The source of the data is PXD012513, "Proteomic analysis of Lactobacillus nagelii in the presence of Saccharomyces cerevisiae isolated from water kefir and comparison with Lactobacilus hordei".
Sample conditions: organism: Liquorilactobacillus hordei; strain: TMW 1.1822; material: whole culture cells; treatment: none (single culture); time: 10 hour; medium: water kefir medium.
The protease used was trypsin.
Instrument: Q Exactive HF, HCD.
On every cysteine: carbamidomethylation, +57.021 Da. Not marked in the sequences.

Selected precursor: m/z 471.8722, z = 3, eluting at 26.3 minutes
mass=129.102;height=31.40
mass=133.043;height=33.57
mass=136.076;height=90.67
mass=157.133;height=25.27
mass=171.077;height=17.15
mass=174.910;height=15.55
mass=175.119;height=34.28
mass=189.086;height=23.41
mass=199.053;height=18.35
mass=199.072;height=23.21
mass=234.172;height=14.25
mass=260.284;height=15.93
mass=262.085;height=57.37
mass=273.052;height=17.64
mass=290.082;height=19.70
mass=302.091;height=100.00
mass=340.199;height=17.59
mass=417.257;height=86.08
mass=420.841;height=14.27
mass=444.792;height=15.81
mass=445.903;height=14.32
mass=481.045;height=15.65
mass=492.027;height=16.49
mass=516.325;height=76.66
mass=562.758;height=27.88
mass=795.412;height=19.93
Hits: {"CESENDYVNKR": "98%"}
PTMs: only the fixed ones | Elemental formula: C56H88N18O23S | Error: -3.0 ppm | Matched intensity: 49% | Bond coverage: 5 of 10
Fragment ions: {"133.04": "a1", "136.08": "immonium Y", "175.12": "y1", "262.09": "a2", "290.08": "b2", "340.20": "y5(2+)", "417.26": "y3", "516.33": "y4"}